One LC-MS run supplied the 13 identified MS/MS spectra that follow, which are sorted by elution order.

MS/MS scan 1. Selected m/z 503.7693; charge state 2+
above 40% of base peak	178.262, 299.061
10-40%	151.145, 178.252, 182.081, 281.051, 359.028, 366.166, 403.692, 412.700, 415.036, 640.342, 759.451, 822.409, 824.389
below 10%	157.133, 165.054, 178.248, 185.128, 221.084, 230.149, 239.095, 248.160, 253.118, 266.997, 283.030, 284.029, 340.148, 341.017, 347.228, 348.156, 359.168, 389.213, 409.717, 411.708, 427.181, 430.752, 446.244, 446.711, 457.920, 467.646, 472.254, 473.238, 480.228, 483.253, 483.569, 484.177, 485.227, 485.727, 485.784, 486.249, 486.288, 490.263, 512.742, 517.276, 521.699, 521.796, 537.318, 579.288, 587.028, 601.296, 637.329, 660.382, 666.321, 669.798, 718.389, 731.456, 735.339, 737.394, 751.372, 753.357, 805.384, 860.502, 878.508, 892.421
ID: AIANFTNQK
Match probability: 0.90
Mass error: -0.3 ppm
Share of listed intensity explained: 11%
Cleavages seen: 5 of 8
Protein's organism: Homo sapiens
Peak assignments: 157.133 [a2+], 185.128 [b2+], 389.213 [y3+], 411.708 [y7++], 472.254 [y4-H2O+], 473.238 [y4-NH3+], 490.263 [y4+], 517.276 [b5+], 601.296 [b6-NH3+], 637.329 [y5+], 751.372 [y6+], 805.384 [y7-NH3+], 822.409 [y7+]
Further peaks fit a co-eluting peptide: RVFTGVVTK/2 at m/z 503.81, with 248.160 [y2+], 347.228 [y3+], 660.382 [b6+], 759.451 [b7+], 860.502 [b8+]

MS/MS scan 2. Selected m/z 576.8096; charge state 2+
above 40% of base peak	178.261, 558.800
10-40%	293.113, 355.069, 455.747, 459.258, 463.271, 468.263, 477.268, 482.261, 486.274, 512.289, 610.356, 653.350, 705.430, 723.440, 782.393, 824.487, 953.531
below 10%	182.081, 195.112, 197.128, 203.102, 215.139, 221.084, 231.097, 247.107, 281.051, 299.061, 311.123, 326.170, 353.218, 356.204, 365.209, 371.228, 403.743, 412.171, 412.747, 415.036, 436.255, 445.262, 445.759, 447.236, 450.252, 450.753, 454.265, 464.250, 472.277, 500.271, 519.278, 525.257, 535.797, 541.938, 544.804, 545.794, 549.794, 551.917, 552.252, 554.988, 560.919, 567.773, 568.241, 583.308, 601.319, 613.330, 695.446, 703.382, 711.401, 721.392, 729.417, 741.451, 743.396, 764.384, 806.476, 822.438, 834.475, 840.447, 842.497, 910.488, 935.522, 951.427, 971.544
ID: ELKEKLTEY
Match probability: 0.99
Mass error: -2.4 ppm
Share of listed intensity explained: 47%
Cleavages seen: 8 of 8
Protein's organism: Homo sapiens
Peak assignments: 182.081 [y1+], 203.102 [int(TE-CO)], 215.139 [a2+], 231.097 [int(TE)], 293.113 [y2-H2O+], 311.123 [y2+], 353.218 [b3-H2O+], 371.228 [b3+], 412.171 [y3+], 412.747 [b7-H2O++], 447.236 [y7-NH3++], 455.747 [y7++], 472.277 [a4+], 477.268 [b8-H2O++], 482.261 [b4-H2O+], 486.274 [b8++], 500.271 [b4+], 512.289 [y8++], 525.257 [y4+], 610.356 [b5-H2O+], 653.350 [y5+], 723.440 [b6-H2O+], 741.451 [b6+], 764.384 [y6-H2O+], 782.393 [y6+], 824.487 [b7-H2O+], 842.497 [b7+], 910.488 [y7+], 953.531 [b8-H2O+], 971.544 [b8+]

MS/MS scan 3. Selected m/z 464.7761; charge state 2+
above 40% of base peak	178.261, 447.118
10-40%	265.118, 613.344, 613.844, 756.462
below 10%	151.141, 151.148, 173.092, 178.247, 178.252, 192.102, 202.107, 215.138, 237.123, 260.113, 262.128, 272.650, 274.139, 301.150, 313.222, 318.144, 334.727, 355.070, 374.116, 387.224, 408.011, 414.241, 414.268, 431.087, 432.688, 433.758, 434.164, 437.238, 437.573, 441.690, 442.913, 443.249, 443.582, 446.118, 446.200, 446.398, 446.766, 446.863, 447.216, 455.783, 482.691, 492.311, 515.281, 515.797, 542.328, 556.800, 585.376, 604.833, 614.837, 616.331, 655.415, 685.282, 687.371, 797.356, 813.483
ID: KLATQLTGP
Match probability: 0.99
Mass error: -1.4 ppm
Share of listed intensity explained: 16%
Cleavages seen: 7 of 8
Protein's organism: Homo sapiens
Peak assignments: 173.092 [y2+], 274.139 [y3+], 313.222 [b3+], 387.224 [y4+], 414.268 [b4+], 515.281 [y5+], 542.328 [b5+], 616.331 [y6+], 655.415 [b6+], 687.371 [y7+], 756.462 [b7+], 813.483 [b8+]

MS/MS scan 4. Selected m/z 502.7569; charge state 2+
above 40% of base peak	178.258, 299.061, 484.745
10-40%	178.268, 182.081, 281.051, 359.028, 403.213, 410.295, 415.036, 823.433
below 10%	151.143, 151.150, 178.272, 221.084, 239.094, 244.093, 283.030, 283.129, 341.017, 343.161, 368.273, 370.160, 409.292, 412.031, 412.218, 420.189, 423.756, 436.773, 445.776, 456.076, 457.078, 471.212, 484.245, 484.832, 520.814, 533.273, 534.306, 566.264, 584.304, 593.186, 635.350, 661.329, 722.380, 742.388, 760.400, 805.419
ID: HISPVTSTY
Match probability: 0.99
Mass error: +1.8 ppm
Share of listed intensity explained: 17%
Cleavages seen: 4 of 8
Protein's organism: Homo sapiens
Peak assignments: 182.081 [y1+], 283.129 [y2+], 370.160 [y3+], 403.213 [b8-H2O++], 412.218 [b8++], 471.212 [y4+], 534.306 [b5+], 635.350 [b6+], 722.380 [b7+], 805.419 [b8-H2O+], 823.433 [b8+]

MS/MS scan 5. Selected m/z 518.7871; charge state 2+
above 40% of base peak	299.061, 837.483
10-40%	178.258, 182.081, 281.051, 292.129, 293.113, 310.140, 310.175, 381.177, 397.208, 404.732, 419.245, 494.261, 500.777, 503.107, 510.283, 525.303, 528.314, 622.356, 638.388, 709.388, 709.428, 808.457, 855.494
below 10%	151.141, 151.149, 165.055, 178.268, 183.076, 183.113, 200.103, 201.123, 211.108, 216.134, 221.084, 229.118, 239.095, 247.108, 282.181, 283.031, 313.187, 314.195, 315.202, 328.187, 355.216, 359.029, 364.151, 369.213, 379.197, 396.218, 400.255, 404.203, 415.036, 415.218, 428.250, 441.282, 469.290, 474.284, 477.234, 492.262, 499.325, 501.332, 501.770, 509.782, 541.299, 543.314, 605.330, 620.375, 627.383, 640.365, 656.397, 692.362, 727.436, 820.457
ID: EVVSKIAQY
Match probability: 0.99
Mass error: -0.4 ppm
Share of listed intensity explained: 71%
Cleavages seen: 7 of 8
Protein's organism: Homo sapiens
Peak assignments: 182.081 [y1+], 200.103 [int(AQ)], 201.123 [a2+], 211.108 [b2-H2O+], 216.134 [int(SK)], 229.118 [b2+], 292.129 [y2-H2O+], 293.113 [y2-NH3+], 310.140 [y2+], 310.175 [b3-H2O+], 313.187 [int(IAQ)], 315.202 [int(VSK)], 328.187 [b3+], 355.216 [b7-H2O++], 364.151 [y3-NH3+], 381.177 [y3+], 396.218 [y7-NH3++], 397.208 [b4-H2O+], 400.255 [int(SKIA)], 404.732 [y7++], 415.218 [b4+], 419.245 [b8-H2O++], 428.250 [b8++], 441.282 [int(KIAQ)], 477.234 [y4-NH3+], 494.261 [y4+], 509.782 [precursor-H2O++], 525.303 [b5-H2O+], 543.314 [b5+], 605.330 [y5-NH3+], 622.356 [y5+], 638.388 [b6-H2O+], 656.397 [b6+], 692.362 [y6-NH3+], 709.388 [y6+], 709.428 [b7-H2O+], 727.436 [b7+], 808.457 [y7+], 837.483 [b8-H2O+], 855.494 [b8+]

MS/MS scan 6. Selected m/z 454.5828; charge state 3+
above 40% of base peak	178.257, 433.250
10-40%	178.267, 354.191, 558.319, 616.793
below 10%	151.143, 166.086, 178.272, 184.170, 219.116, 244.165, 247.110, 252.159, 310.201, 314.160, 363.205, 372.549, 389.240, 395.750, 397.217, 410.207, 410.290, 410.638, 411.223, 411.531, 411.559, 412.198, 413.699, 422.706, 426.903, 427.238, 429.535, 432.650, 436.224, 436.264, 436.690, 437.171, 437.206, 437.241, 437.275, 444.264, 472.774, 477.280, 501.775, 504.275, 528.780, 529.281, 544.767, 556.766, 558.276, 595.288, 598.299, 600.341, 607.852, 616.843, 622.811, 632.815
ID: M(ox)VIDLEKQIEK
Match probability: 0.90
Mass error: -0.5 ppm
Share of listed intensity explained: 30%
Cleavages seen: 5 of 10
Protein's organism: Homo sapiens
Peak assignments: 219.116 [a2+], 247.110 [b2+], 372.549 [y9+++], 389.240 [y3+], 411.223 [b4-CH4SO+], 433.250 [precursor-CH4SO+++], 444.264 [y7++], 501.775 [y8++], 558.319 [y9++], 607.852 [y10++]

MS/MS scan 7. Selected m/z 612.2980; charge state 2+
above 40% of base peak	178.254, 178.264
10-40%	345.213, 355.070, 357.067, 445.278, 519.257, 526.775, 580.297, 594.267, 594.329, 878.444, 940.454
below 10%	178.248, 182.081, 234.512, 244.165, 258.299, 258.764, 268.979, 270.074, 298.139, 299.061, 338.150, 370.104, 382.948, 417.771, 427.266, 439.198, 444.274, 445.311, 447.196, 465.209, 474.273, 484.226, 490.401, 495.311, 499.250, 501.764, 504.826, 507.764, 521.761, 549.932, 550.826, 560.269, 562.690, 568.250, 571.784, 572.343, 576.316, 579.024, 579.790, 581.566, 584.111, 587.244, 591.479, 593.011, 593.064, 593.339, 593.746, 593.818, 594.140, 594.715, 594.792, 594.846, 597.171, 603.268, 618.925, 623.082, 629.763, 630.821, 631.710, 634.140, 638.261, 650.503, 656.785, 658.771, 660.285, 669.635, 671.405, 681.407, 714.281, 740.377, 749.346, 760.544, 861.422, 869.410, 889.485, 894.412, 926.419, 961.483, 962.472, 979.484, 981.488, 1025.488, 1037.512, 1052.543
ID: WPAEM(ox)RVGVY
Match probability: 0.90
Mass error: +0.8 ppm
Share of listed intensity explained: 18%
Cleavages seen: 6 of 9
Protein's organism: Homo sapiens
Peak assignments: 182.081 [y1+], 484.226 [b4+], 519.257 [y9++], 521.761 [b9++], 576.316 [y5-NH3+], 580.297 [precursor-CH4SO++], 593.339 [y5+], 740.377 [y6+], 869.410 [y7+], 926.419 [b8-NH3+], 940.454 [y8+], 1025.488 [b9-NH3+], 1037.512 [y9+]
Further peaks fit a co-eluting peptide: AVYGM(ox)LNLTPK/2 at m/z 611.83, with 244.165 [y2+], 345.213 [y3+], 572.343 [y5+], 878.444 [b8+], 889.485 [y8+], 979.484 [b9+], 1052.543 [y9+]

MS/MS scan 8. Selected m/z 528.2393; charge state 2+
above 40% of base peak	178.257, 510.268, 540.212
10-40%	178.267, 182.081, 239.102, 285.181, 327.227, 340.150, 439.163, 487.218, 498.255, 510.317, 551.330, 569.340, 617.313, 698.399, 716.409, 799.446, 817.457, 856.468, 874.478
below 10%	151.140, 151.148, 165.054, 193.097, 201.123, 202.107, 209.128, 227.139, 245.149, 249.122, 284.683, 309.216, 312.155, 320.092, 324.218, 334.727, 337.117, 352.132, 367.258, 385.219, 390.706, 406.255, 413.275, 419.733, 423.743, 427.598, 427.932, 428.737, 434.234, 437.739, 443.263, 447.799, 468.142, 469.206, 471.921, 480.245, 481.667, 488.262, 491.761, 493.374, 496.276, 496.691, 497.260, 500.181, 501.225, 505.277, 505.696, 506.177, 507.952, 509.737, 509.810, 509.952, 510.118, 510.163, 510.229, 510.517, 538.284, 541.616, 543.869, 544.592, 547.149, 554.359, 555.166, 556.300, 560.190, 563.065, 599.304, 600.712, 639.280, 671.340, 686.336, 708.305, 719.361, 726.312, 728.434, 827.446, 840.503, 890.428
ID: EVTSVTSWM(ox)
Match probability: 0.99
Mass error: -0.1 ppm
Share of listed intensity explained: 15%
Cleavages seen: 6 of 8
Protein's organism: Homo sapiens
Peak assignments: 201.123 [a2+], 312.155 [b3-H2O+], 352.132 [y2+], 439.163 [y3+], 498.255 [b5-H2O+], 540.212 [y4+], 599.304 [b6-H2O+], 617.313 [b6+], 639.280 [y5+], 686.336 [b7-H2O+], 708.305 [y6-H2O+], 726.312 [y6+], 890.428 [b8+]
Further peaks fit a co-eluting peptide: EVRAIFTGY/2 at m/z 528.28, with 182.081 [y1+], 239.102 [y2+], 340.150 [y3+], 385.219 [b3+], 487.218 [y4+], 569.340 [b5+], 671.340 [y6+], 716.409 [b6+], 817.457 [b7+], 874.478 [b8+]

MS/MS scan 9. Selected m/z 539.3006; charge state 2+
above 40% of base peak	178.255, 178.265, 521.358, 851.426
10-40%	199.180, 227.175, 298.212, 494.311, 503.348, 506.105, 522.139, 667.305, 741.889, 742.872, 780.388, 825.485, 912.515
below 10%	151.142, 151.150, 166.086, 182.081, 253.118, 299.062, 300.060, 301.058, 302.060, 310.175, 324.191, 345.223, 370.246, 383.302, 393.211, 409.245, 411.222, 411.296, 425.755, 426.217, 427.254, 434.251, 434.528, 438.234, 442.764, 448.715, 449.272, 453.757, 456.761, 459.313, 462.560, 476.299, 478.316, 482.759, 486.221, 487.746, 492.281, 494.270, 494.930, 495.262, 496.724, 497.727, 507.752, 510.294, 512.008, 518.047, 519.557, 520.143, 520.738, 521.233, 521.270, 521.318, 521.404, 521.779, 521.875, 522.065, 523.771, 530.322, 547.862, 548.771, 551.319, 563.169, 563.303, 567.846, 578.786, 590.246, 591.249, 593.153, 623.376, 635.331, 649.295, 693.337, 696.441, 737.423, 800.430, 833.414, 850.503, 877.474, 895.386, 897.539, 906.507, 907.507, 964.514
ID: ILAIERESF
Match probability: 0.99
Mass error: +0.0 ppm
Share of listed intensity explained: 43%
Cleavages seen: 7 of 8
Protein's organism: Homo sapiens
Peak assignments: 166.086 [y1+], 199.180 [a2+], 227.175 [b2+], 253.118 [y2+], 298.212 [b3+], 383.302 [a4+], 411.296 [b4+], 426.217 [y7++], 427.254 [int(LAIE)], 456.761 [b8++], 482.759 [y8++], 521.233 [y4-NH3+], 649.295 [y5-H2O+], 667.305 [y5+], 696.441 [b6+], 780.388 [y6+], 825.485 [b7+], 833.414 [y7-H2O+], 851.426 [y7+], 912.515 [b8+], 964.514 [y8+]
Further peaks fit a co-eluting peptide: EVISVLQKY/2 at m/z 539.81, with 182.081 [y1+], 310.175 [y2+], 438.234 [y3+], 551.319 [y4+], 737.423 [y6+], 850.503 [y7+], 897.539 [b8+]

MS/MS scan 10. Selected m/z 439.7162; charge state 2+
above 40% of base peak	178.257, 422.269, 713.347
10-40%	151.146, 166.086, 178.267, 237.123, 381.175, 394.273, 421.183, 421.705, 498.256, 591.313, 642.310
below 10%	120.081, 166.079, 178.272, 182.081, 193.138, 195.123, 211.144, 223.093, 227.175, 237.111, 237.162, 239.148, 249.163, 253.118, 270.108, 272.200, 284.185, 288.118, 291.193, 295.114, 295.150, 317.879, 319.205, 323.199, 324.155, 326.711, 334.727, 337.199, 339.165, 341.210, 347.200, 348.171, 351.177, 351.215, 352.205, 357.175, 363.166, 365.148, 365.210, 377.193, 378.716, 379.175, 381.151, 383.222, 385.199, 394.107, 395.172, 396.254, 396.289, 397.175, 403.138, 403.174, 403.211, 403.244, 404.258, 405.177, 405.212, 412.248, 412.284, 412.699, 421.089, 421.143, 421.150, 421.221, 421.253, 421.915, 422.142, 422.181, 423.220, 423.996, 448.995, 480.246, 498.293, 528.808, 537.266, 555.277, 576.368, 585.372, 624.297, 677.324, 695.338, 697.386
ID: EASPLGSAF
Match probability: 0.99
Mass error: -0.3 ppm
Share of listed intensity explained: 34%
Cleavages seen: 5 of 8
Protein's organism: Homo sapiens
Peak assignments: 120.081 [F immonium], 166.086 [y1+], 237.123 [y2+], 270.108 [b3-H2O+], 288.118 [b3+], 324.155 [y3+], 363.166 [y4-H2O+], 381.175 [y4+], 480.246 [b5-H2O+], 498.256 [b5+], 537.266 [b6-H2O+], 555.277 [b6+], 591.313 [y6+], 624.297 [b7-H2O+], 642.310 [b7+], 695.338 [b8-H2O+], 713.347 [b8+]

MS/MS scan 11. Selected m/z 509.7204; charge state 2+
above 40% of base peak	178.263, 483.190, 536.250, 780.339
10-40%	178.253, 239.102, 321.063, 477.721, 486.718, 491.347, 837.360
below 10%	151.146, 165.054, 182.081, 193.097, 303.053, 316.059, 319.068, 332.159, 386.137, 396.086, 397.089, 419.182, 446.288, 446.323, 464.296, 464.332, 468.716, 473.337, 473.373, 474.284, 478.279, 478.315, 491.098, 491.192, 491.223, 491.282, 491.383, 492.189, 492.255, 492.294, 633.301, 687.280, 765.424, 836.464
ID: YPAGFPM(ox)GY
Match probability: 0.98
Mass error: -0.4 ppm
Share of listed intensity explained: 60%
Cleavages seen: 5 of 8
Protein's organism: Homo sapiens
Peak assignments: 182.081 [y1+], 239.102 [y2+], 332.159 [b3+], 386.137 [y3+], 477.721 [precursor-CH4SO++], 483.190 [y4+], 536.250 [b5+], 633.301 [b6+], 687.280 [y6+], 780.339 [b7+], 837.360 [b8+]

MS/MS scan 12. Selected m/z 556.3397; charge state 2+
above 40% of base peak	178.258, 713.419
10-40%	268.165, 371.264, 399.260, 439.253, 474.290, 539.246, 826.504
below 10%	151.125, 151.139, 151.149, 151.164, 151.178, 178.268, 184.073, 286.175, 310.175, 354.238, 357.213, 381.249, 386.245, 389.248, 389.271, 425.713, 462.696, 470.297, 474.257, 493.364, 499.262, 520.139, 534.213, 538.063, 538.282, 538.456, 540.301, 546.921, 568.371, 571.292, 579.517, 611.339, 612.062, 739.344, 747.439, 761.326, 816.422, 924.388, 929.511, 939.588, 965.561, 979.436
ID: ATLLPDLIQK
Match probability: 0.98
Mass error: -0.0 ppm
Share of listed intensity explained: 51%
Cleavages seen: 5 of 9
Protein's organism: Homo sapiens
Peak assignments: 268.165 [b3-H2O+], 286.175 [b3+], 357.213 [y6++], 371.264 [a4+], 381.249 [b4-H2O+], 399.260 [b4+], 439.253 [int(LLPD)], 470.297 [y8++], 611.339 [b6+], 713.419 [y6+], 826.504 [y7+], 939.588 [y8+], 965.561 [b9+]

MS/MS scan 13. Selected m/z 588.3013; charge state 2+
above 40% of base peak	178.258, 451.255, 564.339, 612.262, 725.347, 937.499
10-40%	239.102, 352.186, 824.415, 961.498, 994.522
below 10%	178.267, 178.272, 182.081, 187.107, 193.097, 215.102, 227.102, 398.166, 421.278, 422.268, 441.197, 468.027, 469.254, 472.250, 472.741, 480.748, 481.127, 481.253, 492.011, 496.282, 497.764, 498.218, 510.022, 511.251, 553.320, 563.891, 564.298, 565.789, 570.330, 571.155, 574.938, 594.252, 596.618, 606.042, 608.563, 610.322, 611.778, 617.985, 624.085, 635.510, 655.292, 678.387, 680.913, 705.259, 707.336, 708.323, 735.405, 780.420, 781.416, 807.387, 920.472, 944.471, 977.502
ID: DVPEGNIVIGY
Match probability: 0.99
Mass error: +0.9 ppm
Share of listed intensity explained: 80%
Cleavages seen: 8 of 10
Protein's organism: Homo sapiens
Peak assignments: 182.081 [y1+], 187.107 [a2+], 215.102 [b2+], 227.102 [int(PE)], 239.102 [y2+], 352.186 [y3+], 398.166 [int(PEGN)], 441.197 [b4+], 451.255 [y4+], 498.218 [b5+], 511.251 [int(PEGNI)], 564.339 [y5+], 594.252 [b6-H2O+], 610.322 [int(PEGNIV)], 612.262 [b6+], 678.387 [y6+], 707.336 [b7-H2O+], 708.323 [b7-NH3+], 725.347 [b7+], 735.405 [y7+], 807.387 [b8-NH3+], 824.415 [b8+], 920.472 [b9-NH3+], 937.499 [b9+], 944.471 [y9-NH3+], 961.498 [y9+], 977.502 [b10-NH3+], 994.522 [b10+]

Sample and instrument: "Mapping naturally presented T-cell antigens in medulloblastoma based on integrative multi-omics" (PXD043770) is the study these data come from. The sample derives from Homo sapiens. Immunopeptidomics atlas of medulloblastoma: HLA class I and class II peptides were immunoprecipitated from tumors of patients and sequenced by LC-MS/MS to find tumor-associated antigens, compared against a benign immunopeptidome database and integrated with transcriptomic and epigenetic data. Each tumor gives HLA class I and, for some, class II eluates, often with repeated injections. Experimental condition: material: brain tumor tissue; clinical group: medulloblastoma; extract: HLA class I immunoprecipitation (W6/32). The analysis was done without digesting the sample with a protease. For these measurements the instrument was Orbitrap Fusion Lumos and fragmentation was done by CID.